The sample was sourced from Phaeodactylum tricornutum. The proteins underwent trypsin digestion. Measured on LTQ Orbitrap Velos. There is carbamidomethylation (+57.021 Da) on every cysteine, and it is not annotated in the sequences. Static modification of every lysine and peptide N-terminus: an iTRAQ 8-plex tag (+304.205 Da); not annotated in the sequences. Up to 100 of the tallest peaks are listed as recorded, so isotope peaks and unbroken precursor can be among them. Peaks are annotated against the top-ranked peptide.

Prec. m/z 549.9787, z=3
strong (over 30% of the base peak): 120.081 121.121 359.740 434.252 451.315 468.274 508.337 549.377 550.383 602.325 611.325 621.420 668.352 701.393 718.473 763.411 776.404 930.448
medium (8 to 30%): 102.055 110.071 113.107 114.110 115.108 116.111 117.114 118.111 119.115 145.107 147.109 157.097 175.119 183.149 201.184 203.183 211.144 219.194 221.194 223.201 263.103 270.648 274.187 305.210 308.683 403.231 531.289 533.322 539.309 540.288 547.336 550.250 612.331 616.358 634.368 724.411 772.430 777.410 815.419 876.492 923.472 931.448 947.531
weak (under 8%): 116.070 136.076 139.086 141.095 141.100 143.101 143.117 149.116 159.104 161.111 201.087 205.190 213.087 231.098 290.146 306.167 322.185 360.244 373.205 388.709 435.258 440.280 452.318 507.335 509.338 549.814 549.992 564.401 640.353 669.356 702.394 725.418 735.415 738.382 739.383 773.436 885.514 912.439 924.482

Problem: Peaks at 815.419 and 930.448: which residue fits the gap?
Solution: The gap equals 115.029 and corresponds to aspartate (D), which has a residue mass of 115.027.

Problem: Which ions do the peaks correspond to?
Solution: 451.315 = y1, 508.337 = y2, 621.420 = y3, 718.473 = y4, 359.740 = y4^2, 468.274 = b1, 539.309 = b2, 668.352 = b3, 815.419 = b4, 930.448 = b5, 912.439 = b5-18, 440.280 = a1, 640.353 = a3, 102.055 = imm. E, 136.076 = imm. Y, 305.210 = intact tag, 113.107 = reporter, 114.110 = reporter, 115.108 = reporter, 116.111 = reporter, 117.114 = reporter, 118.111 = reporter, 119.115 = reporter, 121.121 = reporter, 360.244 = y4^2 13C, 452.318 = y1 13C, 509.338 = y2 13C, 669.356 = b3 13C, 931.448 = b5 13C

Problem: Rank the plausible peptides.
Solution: {"YAEFDPLGK": "99%"}

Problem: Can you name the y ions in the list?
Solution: y1, y2, y3 and y4.

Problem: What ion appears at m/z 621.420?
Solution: m/z 621.420 corresponds to y3, i.e. the last 3 residues (LGK), charge 1+.

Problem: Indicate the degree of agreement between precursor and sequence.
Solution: The computed m/z is 549.9783; the error is therefore +0.8 ppm.

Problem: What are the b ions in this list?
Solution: b1, b2, b3, b4 and b5.